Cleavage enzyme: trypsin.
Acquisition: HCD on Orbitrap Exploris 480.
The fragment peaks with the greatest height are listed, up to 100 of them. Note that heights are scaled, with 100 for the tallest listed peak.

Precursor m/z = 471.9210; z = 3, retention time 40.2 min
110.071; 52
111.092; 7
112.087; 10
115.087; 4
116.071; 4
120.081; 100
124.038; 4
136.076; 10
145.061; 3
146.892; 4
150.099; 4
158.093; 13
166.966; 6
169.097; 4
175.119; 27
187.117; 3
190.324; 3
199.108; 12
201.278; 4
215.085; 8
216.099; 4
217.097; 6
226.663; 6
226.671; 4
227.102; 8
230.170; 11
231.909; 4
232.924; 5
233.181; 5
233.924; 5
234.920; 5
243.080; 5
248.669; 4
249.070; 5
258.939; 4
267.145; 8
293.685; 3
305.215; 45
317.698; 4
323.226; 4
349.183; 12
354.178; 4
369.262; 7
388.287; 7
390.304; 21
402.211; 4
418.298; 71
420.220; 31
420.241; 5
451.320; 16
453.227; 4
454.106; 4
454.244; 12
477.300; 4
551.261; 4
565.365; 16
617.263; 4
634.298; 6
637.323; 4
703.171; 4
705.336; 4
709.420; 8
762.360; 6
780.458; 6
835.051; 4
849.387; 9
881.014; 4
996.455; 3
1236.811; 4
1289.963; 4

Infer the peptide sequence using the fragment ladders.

Converting the precursor at m/z 471.9210 (3+) to neutral mass gives 1412.741 Da.

From the C-terminus, the y series, with water plus one proton (19.018) as its origin:
y1 175.119: +156.101 = R
y3 349.183: +174.064 = a gap (could be A + C, or S + S, in either order)
y4 420.220: +71.037 = A
y5 551.261: +131.041 = M
y6 634.298: +83.037 = T(-18.01)
y7 705.336: +71.038 = A
y8 762.360: +57.024 = G
y9 849.387: +87.027 = S
y10 996.455: +147.068 = F
From: last y ion; to: whole peptide (MH+); difference: 417.29 = L/I with the terminal +304.21

b series | from N-terminus | start H+ (1.007):
b1 418.298: +417.291 = L/I with the terminal +304.21
b2 565.365: +147.067 = F
b4 709.420: +144.055 = a gap (could be G + S, in either order)
b5 780.458: +71.038 = A

These steps get as far as [TMTpro]-LFSGAT[Dehydrated]MA[174.064 Da]R, leaving the gaps open. L = Leu or Ile.

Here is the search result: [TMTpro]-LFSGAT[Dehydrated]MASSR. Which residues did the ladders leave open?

174.064 Da is SS, whose residues add up to 174.064.
Whole peptide: calculated 1412.741 Da, measured 1412.741.

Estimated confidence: highly likely, 90%
Annotated peaks: 120.081 [immonium F] | 418.298 [b1] | 305.215 [whole tag] | 420.220 [y4] | 175.119 [y1] | 390.304 [a1] | 565.365 [b2] | 158.093 [y1-NH3] | 349.183 [y3] | 112.087 [immonium R-NH3] | 849.387 [y9] | 215.085 [internal-T[Dehydrated]M] | 709.420 [b4] | 634.298 [y6] | 762.360 [y8] | 780.458 [b5] | 551.261 [y5] | 705.336 [y7] | 402.211 [y4-H2O] | 216.099 [internal-SGA] | 996.455 [y10] | 145.061 [internal-SG]